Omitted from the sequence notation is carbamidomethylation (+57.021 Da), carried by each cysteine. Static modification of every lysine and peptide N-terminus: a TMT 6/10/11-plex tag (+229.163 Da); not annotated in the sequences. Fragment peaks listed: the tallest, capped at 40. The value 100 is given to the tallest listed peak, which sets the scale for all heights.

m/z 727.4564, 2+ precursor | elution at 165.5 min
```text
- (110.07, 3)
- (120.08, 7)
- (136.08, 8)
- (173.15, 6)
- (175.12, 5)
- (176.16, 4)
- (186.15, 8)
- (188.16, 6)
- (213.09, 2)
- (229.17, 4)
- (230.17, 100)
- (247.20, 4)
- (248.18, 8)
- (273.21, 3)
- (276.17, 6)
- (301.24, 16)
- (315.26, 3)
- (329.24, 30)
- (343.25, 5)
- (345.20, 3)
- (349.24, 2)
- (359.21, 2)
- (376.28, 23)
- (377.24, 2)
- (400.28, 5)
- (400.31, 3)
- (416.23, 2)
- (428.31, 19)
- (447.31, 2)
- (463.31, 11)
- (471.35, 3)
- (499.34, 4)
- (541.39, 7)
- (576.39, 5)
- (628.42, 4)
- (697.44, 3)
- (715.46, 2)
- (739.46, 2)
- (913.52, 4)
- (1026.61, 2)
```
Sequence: VVLSSYLSK, 0.99
Mods: only the fixed ones; Elemental formula: C62[13C]8H118N12[15N]2O18; Precursor mass error: +1.7 ppm; Intensity explained: 70%; Cleavages seen: 8 of 8; Measured neutral mass: 1452.898 Da
Fragment assignments:
intact tag 230.17
b1 329.24
y1 376.28
b2 428.31
a1 301.24
y2 463.31
imm Y 136.08
b3 541.39
y3 576.39
y6 913.52
b4 628.42
a2 400.31
b5-18 697.44
y7 1026.61
b5 715.46
y4 739.46

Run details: The analysed material came from Emiliania huxleyi. Digestion protease: trypsin. MS/MS on Q Exactive HF, fragmentation by HCD.